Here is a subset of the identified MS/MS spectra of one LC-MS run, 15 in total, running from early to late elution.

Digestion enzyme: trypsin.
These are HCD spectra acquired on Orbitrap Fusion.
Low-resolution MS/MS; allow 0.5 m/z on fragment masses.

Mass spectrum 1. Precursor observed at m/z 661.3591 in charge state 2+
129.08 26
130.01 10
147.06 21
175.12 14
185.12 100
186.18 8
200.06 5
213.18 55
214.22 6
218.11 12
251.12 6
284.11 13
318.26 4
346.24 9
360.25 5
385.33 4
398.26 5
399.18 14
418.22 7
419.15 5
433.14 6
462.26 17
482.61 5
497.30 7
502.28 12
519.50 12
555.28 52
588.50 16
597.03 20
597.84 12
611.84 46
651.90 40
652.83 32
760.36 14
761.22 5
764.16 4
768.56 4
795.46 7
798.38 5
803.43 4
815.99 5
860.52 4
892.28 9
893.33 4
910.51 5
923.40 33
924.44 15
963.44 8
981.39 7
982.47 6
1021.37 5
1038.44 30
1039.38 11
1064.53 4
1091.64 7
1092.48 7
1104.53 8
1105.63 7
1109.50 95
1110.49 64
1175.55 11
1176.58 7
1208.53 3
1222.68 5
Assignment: VIADYEERKAK
Estimated probability: 0.99
Mods: none; Order not fixed by the main ion series: none
Assignments:
m/z 129.08: y1-H2O
m/z 147.06: y1
m/z 185.12: a2
m/z 200.06: y2-H2O
m/z 213.18: b2
m/z 218.11: y2
m/z 284.11: b3
m/z 346.24: y3
m/z 399.18: b4
m/z 462.26: y7++
m/z 502.28: y4
m/z 555.28: y9++
m/z 588.50: b10++
m/z 611.84: y10++
m/z 651.90: parent-H2O++
m/z 760.36: y6
m/z 761.22: y6 isotope
m/z 923.40: y7
m/z 924.44: y7 isotope
m/z 1021.37: y8-NH3
m/z 1038.44: y8
m/z 1039.38: y8 isotope
m/z 1091.64: y9-H2O
m/z 1104.53: b9
m/z 1105.63: b9 isotope
m/z 1109.50: y9
m/z 1110.49: y9 isotope
m/z 1175.55: b10
m/z 1176.58: b10 isotope
m/z 1222.68: y10

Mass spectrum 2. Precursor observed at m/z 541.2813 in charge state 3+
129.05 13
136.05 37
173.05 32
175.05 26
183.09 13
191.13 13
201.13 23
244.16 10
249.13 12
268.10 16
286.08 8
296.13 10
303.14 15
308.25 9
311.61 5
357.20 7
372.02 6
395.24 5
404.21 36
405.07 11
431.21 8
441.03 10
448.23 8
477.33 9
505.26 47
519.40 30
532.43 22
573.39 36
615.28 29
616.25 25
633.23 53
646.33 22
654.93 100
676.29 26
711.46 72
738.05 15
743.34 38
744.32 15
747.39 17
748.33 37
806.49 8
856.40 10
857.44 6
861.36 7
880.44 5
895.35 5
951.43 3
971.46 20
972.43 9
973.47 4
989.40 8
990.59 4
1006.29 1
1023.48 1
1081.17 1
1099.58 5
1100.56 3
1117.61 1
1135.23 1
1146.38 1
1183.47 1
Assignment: EAIYRQLDQTTQR
Estimated probability: 0.99
Mods: none; Order not fixed by the main ion series: R5-Q6, D8-Q9
Assignments:
m/z 136.05: imm Y
m/z 173.05: a2
m/z 175.05: y1
m/z 183.09: b2-H2O
m/z 201.13: b2
m/z 286.08: y2-NH3 or a3
m/z 296.13: b3-H2O
m/z 303.14: y2
m/z 404.21: y3
m/z 405.07: y3 isotope
m/z 431.21: y7++
m/z 477.33: b4
m/z 505.26: y4
m/z 573.39: y9++
m/z 615.28: b5-H2O or y5-H2O
m/z 633.23: y5 or b5
m/z 654.93: y10++
m/z 711.46: y11++
m/z 738.05: y12-H2O++
m/z 743.34: b6-H2O
m/z 744.32: b6-H2O isotope
m/z 747.39: y12++
m/z 748.33: y6
m/z 856.40: b7-H2O
m/z 861.36: y7
m/z 971.46: b8-H2O or y8-H2O
m/z 1099.58: b9-H2O
m/z 1100.56: b9-H2O isotope
m/z 1117.61: b9

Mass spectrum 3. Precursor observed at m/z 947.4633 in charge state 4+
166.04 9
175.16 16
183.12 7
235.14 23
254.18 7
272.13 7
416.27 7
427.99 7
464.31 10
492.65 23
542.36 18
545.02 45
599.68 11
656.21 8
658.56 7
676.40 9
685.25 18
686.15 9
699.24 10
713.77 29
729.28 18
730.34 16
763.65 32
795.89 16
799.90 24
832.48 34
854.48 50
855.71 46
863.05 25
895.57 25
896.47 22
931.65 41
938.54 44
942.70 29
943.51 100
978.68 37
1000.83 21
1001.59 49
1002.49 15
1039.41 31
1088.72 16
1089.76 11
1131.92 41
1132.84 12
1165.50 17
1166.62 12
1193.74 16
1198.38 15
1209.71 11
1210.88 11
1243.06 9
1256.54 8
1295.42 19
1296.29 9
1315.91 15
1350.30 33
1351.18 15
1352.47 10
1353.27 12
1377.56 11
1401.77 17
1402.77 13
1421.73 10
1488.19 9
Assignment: NRGSGFGHNGVDGNGVGQSQAGSGSTPSEPHPVLEKLR
Estimated probability: 0.99
Mods: none; Source protein: YTH domain-containing family protein 2 (Ythdf2, Q91YT7); Residues: 356-393; Order not fixed by the main ion series: N1-G7, G13-N14, G17-Q18, S19-Q20, A21-T26, P27-E29, P30-H31, P32-V33, L34-E35, K36-L37
Assignments:
m/z 175.16: y1
m/z 254.18: b2-NH3
m/z 416.27: y3
m/z 427.99: y7++
m/z 464.31: b9++
m/z 492.65: b10++
m/z 542.36: b11++
m/z 545.02: y9++ or y4
m/z 599.68: b12++
m/z 658.56: y5
m/z 676.40: b7
m/z 685.25: b14++
m/z 713.77: b15++
m/z 763.65: b16++
m/z 854.48: y7
m/z 931.65: y18++
m/z 978.68: b31+++
m/z 1039.41: y20++
m/z 1088.72: y9
m/z 1089.76: y9 isotope
m/z 1131.92: y22++
m/z 1193.74: b26++
m/z 1198.38: b12
m/z 1209.71: y24++
m/z 1295.42: y26++
m/z 1350.30: b29++
m/z 1352.47: y27++ or b14-NH3
m/z 1401.77: y12
m/z 1402.77: y12 isotope
m/z 1421.73: y29-H2O++
m/z 1488.19: y30++

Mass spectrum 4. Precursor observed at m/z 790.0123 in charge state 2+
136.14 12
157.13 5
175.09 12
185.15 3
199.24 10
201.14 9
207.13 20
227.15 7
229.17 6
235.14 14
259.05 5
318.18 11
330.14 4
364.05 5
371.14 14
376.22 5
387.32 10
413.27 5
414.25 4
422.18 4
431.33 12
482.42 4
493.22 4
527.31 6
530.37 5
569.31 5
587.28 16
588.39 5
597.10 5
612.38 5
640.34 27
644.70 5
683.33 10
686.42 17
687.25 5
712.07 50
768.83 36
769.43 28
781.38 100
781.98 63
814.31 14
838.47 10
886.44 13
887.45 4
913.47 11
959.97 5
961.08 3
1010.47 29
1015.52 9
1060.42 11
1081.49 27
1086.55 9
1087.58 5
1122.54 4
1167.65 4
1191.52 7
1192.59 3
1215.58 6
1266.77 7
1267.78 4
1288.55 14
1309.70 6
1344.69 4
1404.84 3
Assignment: RRVVVGLLLGEVIR
Estimated probability: 0.90
Mods: none; Order not fixed by the main ion series: V4-L8, L9-E11, V12-I13
Assignments:
m/z 157.13: y1-H2O
m/z 175.09: y1
m/z 387.32: y3
m/z 493.22: b4-H2O
m/z 686.42: y6
m/z 687.25: y6 isotope
m/z 712.07: y13++
m/z 781.38: parent-H2O++
m/z 781.98: parent-NH3++
m/z 1167.65: y11
m/z 1266.77: y12
m/z 1267.78: y12 isotope

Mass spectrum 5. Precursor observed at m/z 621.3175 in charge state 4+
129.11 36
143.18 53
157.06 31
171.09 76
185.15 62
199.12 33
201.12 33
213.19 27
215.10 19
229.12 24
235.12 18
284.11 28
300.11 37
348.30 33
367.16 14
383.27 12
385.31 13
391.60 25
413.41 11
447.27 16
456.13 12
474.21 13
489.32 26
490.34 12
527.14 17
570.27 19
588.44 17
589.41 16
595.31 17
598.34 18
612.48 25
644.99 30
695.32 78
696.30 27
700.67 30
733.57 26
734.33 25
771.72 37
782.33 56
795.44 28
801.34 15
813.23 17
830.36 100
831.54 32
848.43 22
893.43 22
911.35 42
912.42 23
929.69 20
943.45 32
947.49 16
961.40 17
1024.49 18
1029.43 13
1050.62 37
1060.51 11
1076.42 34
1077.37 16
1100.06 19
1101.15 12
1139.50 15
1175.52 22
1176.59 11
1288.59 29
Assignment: VALVDGQRLYDLDIESPGHEQK
Estimated probability: 0.90
Mods: none; Order not fixed by the main ion series: V1-A2, D5-L12, G18-K22
Assignments:
m/z 129.11: y1-H2O
m/z 143.18: a2
m/z 171.09: b2
m/z 284.11: b3
m/z 300.11: y5++
m/z 348.30: y6++
m/z 383.27: b4
m/z 456.13: y8++
m/z 570.27: y10++
m/z 598.34: y5
m/z 695.32: y6
m/z 696.30: y6 isotope
m/z 700.67: y18+++
m/z 771.72: y20+++
m/z 782.33: y7
m/z 893.43: y8-H2O
m/z 911.35: y8
m/z 912.42: y8 isotope
m/z 943.45: b17++
m/z 1024.49: y9
m/z 1050.62: y18++
m/z 1100.06: y19++
m/z 1139.50: y10

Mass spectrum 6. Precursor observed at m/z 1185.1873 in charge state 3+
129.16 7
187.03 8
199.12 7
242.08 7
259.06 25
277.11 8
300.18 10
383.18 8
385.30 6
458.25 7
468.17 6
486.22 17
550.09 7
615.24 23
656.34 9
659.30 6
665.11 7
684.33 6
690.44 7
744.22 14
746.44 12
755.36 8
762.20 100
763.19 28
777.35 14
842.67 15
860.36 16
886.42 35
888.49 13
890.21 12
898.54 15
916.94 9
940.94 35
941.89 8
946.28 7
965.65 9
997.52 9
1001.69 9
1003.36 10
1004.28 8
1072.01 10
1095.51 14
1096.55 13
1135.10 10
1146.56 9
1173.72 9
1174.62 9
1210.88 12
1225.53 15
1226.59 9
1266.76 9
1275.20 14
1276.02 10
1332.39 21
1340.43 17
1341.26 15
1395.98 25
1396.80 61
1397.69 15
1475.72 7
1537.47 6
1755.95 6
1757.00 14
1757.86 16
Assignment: LIRDGEAM(+15.99)PVENHLQLNDETEENQPDSGEEE
Estimated probability: 0.90
Mods: oxidation on M8; Order not fixed by the main ion series: L1-R3, D4-E6, M8-Q15, N17-T20, E22-N23, D26-E29
Assignments:
m/z 199.12: a2
m/z 259.06: y2-H2O
m/z 277.11: y2
m/z 383.18: b3
m/z 656.34: a6
m/z 665.11: y6
m/z 684.33: b6
m/z 744.22: y7-H2O
m/z 755.36: b7
m/z 762.20: y7
m/z 763.19: y7 isotope
m/z 860.36: b15++
m/z 890.21: y8
m/z 916.94: b16++
m/z 1146.56: b20++
m/z 1210.88: b21++
m/z 1266.76: b22-H2O++
m/z 1332.39: b23++
m/z 1396.80: b24++
m/z 1475.72: y13-NH3
m/z 1537.47: b27-H2O++

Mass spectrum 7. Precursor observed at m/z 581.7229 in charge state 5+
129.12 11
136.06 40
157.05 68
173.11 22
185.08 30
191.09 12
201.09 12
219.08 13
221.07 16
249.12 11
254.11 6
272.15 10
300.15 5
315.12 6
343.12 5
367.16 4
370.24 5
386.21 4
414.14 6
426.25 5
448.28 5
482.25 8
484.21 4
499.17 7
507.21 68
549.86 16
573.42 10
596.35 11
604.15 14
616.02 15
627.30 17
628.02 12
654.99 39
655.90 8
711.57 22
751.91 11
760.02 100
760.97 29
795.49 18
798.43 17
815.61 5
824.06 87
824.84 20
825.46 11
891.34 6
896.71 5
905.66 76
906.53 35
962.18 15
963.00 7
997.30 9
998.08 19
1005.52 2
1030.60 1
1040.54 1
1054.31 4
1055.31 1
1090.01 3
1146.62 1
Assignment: AISIVENALAIYGAPIYVRHEVVHNR
Estimated probability: 0.99
Mods: none; Order not fixed by the main ion series: A1-I2, I4-V5, E6-N7, V18-V23, H24-R26
Assignments:
m/z 136.06: imm Y
m/z 157.05: a2 or y1-H2O
m/z 185.08: b2
m/z 254.11: b3-H2O
m/z 272.15: b3
m/z 367.16: b4-H2O
m/z 426.25: y3
m/z 484.21: b5
m/z 507.21: y4-H2O
m/z 549.86: y14+++
m/z 573.42: y9++
m/z 604.15: y15+++
m/z 654.99: y10++
m/z 711.57: y11++
m/z 760.02: y12++
m/z 795.49: y13++
m/z 798.43: b8
m/z 824.06: y14++
m/z 896.71: y15-H2O++
m/z 905.66: y15++
m/z 962.18: y16++
m/z 997.30: y17++
m/z 1054.31: y18++
m/z 1090.01: y19++

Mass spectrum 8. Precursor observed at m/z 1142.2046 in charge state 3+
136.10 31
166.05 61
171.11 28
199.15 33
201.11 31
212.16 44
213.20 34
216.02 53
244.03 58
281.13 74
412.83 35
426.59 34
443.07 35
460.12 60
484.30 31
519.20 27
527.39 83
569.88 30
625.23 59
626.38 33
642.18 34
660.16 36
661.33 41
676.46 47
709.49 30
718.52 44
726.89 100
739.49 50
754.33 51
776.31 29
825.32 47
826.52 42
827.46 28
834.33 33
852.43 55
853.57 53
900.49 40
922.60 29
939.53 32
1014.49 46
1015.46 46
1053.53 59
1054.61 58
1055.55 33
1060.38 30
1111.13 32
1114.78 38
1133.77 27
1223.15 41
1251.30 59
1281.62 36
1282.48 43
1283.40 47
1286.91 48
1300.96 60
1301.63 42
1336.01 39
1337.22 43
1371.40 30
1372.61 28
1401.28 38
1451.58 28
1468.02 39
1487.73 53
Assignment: KVRELLLSNPNSTPDFSVDDSEGVAETNEDF
Estimated probability: 0.99
Mods: none; Order not fixed by the main ion series: K1-L6, L7-S8, P10-S12, P14-D20, S21-G23, N28-E29
Assignments:
m/z 166.05: y1
m/z 281.13: y2
m/z 527.39: b9++
m/z 625.23: y5
m/z 676.46: b12++
m/z 726.89: b13++
m/z 739.49: b6
m/z 754.33: y6
m/z 825.32: y7
m/z 922.60: b8-NH3
m/z 939.53: b8
m/z 1053.53: b9
m/z 1114.78: b20++
m/z 1133.77: b10-NH3
m/z 1251.30: b23++
m/z 1300.96: b24++
m/z 1336.01: b25++
m/z 1451.58: b27++

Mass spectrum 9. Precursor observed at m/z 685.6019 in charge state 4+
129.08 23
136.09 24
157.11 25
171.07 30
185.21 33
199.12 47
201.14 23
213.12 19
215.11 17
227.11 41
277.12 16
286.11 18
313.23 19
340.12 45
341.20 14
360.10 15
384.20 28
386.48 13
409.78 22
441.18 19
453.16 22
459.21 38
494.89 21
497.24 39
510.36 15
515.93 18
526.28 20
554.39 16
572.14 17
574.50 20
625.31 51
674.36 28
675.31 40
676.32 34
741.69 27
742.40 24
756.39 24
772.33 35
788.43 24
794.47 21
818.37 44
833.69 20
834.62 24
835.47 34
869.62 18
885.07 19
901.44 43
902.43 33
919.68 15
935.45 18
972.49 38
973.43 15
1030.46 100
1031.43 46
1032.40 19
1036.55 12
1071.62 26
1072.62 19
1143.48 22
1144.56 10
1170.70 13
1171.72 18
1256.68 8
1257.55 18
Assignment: SPAGAIQFEAVDAPEIIPDPFDPSKK
Estimated probability: 0.99
Mods: none; Order not fixed by the main ion series: S1-P2, A3-G4, D12-A13, P14-E15, P18-D19, P20-D22, P23-K26
Assignments:
m/z 129.08: y1-H2O
m/z 157.11: a2
m/z 185.21: b2
m/z 313.23: b4
m/z 384.20: b5
m/z 409.78: y7++
m/z 459.21: y4
m/z 497.24: b6
m/z 515.93: y9++
m/z 625.31: b7
m/z 772.33: b8
m/z 818.37: y7
m/z 901.44: b9
m/z 972.49: b10
m/z 973.43: b10 isotope
m/z 1030.46: y9
m/z 1031.43: y9 isotope
m/z 1071.62: b11
m/z 1072.62: b11 isotope
m/z 1143.48: y10
m/z 1144.56: y10 isotope
m/z 1256.68: y11
m/z 1257.55: b13

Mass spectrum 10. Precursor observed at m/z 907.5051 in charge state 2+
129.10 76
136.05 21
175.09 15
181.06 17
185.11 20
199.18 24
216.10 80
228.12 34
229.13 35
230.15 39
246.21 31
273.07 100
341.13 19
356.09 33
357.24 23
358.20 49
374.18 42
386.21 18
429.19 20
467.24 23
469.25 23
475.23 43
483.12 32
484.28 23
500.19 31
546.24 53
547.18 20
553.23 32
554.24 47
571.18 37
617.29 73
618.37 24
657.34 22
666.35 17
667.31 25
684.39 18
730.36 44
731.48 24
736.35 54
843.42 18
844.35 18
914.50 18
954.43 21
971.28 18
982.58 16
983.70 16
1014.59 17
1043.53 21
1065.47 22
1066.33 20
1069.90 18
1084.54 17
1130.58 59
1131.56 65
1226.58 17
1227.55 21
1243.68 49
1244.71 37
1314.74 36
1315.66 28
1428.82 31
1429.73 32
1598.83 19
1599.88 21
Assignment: SQGLNALSEAIIAATKQV
Estimated probability: 0.99
Mods: none; Order not fixed by the main ion series: S1-Q2, Q17-V18
Assignments:
m/z 216.10: b2
m/z 228.12: y2-H2O
m/z 246.21: y2
m/z 273.07: b3
m/z 356.09: y3-H2O
m/z 358.20: a4
m/z 374.18: y3
m/z 386.21: b4
m/z 475.23: y4
m/z 483.12: b5-NH3
m/z 500.19: b5
m/z 546.24: y5
m/z 547.18: y5 isotope
m/z 553.23: b6-H2O
m/z 554.24: b6-NH3
m/z 571.18: b6
m/z 617.29: y6
m/z 618.37: y6 isotope
m/z 666.35: b7-H2O
m/z 667.31: b7-NH3
m/z 684.39: b7
m/z 730.36: y7
m/z 731.48: y7 isotope
m/z 843.42: y8
m/z 914.50: y9
m/z 954.43: b10-NH3
m/z 971.28: b10
m/z 1043.53: y10
m/z 1084.54: b11
m/z 1130.58: y11
m/z 1226.58: y12-NH3
m/z 1243.68: y12
m/z 1244.71: y12 isotope
m/z 1314.74: y13
m/z 1315.66: y13 isotope
m/z 1428.82: y14
m/z 1429.73: y14 isotope
m/z 1598.83: y16
m/z 1599.88: y16 isotope

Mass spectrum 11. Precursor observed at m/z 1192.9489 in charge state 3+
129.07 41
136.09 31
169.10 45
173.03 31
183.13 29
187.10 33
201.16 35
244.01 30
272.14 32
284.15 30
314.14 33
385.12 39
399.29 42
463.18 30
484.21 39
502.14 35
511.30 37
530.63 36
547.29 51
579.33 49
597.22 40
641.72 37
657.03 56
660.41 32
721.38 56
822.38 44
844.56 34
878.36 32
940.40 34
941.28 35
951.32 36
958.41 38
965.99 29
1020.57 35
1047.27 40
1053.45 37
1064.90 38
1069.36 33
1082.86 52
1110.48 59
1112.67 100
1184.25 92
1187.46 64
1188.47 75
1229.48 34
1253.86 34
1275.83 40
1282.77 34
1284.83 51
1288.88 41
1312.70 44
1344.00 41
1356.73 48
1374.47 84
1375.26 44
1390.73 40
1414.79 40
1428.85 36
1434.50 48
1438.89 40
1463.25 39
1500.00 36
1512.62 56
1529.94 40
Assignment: SLIAGHMTEIMQLLNLDLADDSLMETPHRIAK
Estimated probability: 0.99
Mods: none; Order not fixed by the main ion series: S1-L2, G5-H6, T8-E9, M11-Q12, L13-D17, L18-A19, S22-M24, P27-H28, R29-K32
Assignments:
m/z 129.07: y1-H2O
m/z 173.03: a2
m/z 183.13: b2-H2O
m/z 201.16: b2
m/z 244.01: y4++
m/z 314.14: b3
m/z 385.12: b4
m/z 579.33: b6
m/z 657.03: b12++
m/z 721.38: y6
m/z 822.38: y7
m/z 940.40: b9
m/z 941.28: b17++
m/z 951.32: y8
m/z 1053.45: b10
m/z 1282.77: y11
m/z 1312.70: b12
m/z 1428.85: b26++
m/z 1434.50: y25++
m/z 1500.00: y26++
m/z 1512.62: y13

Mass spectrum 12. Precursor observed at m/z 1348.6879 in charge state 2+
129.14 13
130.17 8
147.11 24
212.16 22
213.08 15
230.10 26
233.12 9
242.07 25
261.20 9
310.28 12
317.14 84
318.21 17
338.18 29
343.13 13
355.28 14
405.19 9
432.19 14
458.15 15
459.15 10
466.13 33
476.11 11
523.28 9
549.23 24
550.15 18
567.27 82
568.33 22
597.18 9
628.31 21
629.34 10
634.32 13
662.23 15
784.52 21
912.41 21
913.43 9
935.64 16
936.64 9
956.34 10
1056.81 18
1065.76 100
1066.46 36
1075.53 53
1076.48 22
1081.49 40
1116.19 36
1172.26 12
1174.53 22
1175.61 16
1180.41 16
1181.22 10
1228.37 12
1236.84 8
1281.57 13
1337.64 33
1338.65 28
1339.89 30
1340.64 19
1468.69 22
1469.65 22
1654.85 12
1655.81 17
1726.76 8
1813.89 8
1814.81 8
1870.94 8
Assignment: (-17.03)-QLIQTPYGSAWMYVYQRPVDGLK
Estimated probability: 0.90
Mods: cyclisation to pyroglutamate on the N-terminus; Order not fixed by the main ion series: Q1-L2, P6-Y7, G8-A10, P18-V19, G21-L22
Assignments:
m/z 129.14: y1-H2O
m/z 147.11: y1
m/z 242.07: y2-H2O
m/z 310.28: a3
m/z 317.14: y3
m/z 338.18: b3
m/z 432.19: y4
m/z 466.13: b4
m/z 549.23: b5-H2O
m/z 567.27: b5
m/z 568.33: b5 isotope
m/z 628.31: y6
m/z 629.34: y6 isotope
m/z 784.52: y7
m/z 912.41: y8
m/z 913.43: y8 isotope
m/z 935.64: y16++
m/z 1065.76: y18++
m/z 1075.53: y9
m/z 1076.48: y9 isotope
m/z 1116.19: y19++
m/z 1174.53: y10
m/z 1175.61: y10 isotope
m/z 1236.84: y21++
m/z 1337.64: y11
m/z 1338.65: y11 isotope
m/z 1339.89: parent-H2O++
m/z 1468.69: y12
m/z 1469.65: y12 isotope
m/z 1654.85: y13

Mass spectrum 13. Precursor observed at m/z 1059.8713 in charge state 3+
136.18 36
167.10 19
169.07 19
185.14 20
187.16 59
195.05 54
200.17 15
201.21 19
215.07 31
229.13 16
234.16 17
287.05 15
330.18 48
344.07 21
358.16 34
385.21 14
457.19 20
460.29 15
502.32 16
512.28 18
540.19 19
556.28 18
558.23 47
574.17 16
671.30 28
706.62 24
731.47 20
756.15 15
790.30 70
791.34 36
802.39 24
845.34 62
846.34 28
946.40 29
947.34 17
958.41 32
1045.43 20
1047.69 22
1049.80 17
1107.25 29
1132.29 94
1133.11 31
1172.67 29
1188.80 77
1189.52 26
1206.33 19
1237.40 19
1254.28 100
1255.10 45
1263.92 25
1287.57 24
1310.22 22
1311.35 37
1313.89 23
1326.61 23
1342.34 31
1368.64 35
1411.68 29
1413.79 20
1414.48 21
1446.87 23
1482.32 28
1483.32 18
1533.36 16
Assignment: TLDLDIMLFGNEVINTERLTVPHYDMK
Estimated probability: 0.90
Mods: none; Order not fixed by the main ion series: T1-L2, F9-V13, I14-N15, T16-V21, P22-H23, Y24-K27
Assignments:
m/z 136.18: imm Y
m/z 187.16: a2
m/z 215.07: b2
m/z 330.18: b3
m/z 540.19: b5-H2O
m/z 556.28: y4
m/z 558.23: b5
m/z 671.30: b6
m/z 731.47: b13++
m/z 790.30: y6
m/z 791.34: y6 isotope
m/z 802.39: b7 or y13++
m/z 845.34: b15++
m/z 1132.29: y19++
m/z 1188.80: y20++
m/z 1254.28: y21++
m/z 1368.64: y23++
m/z 1482.32: y25++

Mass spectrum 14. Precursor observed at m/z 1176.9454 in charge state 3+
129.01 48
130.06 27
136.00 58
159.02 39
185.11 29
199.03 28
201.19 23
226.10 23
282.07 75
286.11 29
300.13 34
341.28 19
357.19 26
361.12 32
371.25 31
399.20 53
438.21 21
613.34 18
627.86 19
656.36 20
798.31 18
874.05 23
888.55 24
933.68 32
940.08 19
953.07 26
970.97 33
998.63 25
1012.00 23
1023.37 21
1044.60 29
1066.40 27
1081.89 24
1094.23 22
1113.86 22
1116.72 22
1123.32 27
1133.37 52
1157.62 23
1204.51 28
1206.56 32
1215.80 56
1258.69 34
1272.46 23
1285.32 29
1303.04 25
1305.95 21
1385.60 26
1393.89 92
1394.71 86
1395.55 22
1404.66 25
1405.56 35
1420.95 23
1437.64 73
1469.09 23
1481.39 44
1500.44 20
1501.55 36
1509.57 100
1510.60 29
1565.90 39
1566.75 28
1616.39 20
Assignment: LSVVIGSSPQMWLNLQNAWSLAEAEKTVDVSR
Estimated probability: 0.90
Mods: none; Order not fixed by the main ion series: L1-S2, G6-S7, P9-M11, W12-L13, N14-Q16, N17-W19, S20-L21, E23-A24, E25-D29, V30-R32
Assignments:
m/z 159.02: imm W
m/z 201.19: b2
m/z 282.07: b3-H2O
m/z 300.13: b3
m/z 361.12: y3
m/z 399.20: b4
m/z 656.36: b7
m/z 888.55: y16++
m/z 933.68: y8
m/z 1066.40: y19++
m/z 1133.37: y10
m/z 1204.51: y11
m/z 1215.80: y21++
m/z 1393.89: y24++
m/z 1404.66: y13
m/z 1437.64: y25++
m/z 1509.57: y27++
m/z 1565.90: y28++

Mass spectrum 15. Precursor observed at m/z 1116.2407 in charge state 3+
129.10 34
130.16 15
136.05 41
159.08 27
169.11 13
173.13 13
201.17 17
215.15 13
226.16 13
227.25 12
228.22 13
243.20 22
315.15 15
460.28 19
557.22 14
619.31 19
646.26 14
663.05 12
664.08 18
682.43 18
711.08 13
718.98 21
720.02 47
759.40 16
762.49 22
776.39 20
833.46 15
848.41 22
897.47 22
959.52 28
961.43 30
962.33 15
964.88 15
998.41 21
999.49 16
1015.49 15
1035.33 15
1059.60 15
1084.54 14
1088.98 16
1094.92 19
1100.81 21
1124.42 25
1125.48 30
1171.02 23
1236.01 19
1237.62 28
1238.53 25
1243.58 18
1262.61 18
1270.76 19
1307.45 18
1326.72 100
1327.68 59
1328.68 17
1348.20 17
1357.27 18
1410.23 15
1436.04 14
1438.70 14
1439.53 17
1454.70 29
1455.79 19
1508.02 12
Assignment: QVQDVSDKEISPLAAITPFDFKSASPDDVVK
Estimated probability: 0.90
Mods: none; Source protein: Hbs1-like (S. cerevisiae) (Hbs1l, L7N209); Residues: 572-602; Order not fixed by the main ion series: Q1-D4, V5-S11, L13-I16, D20-A24, S25-D27, V29-K31
Assignments:
m/z 129.10: y1-H2O
m/z 173.13: y3++
m/z 228.22: b2 or y2-H2O
m/z 460.28: y4
m/z 557.22: y5-H2O
m/z 664.08: b12++
m/z 759.40: y7
m/z 776.39: y14++
m/z 848.41: b16++
m/z 1059.60: y20++
m/z 1125.48: b10-NH3
m/z 1307.45: y12
m/z 1326.72: b12
m/z 1327.68: b12 isotope
m/z 1438.70: y27++
m/z 1454.70: y13
m/z 1455.79: y13 isotope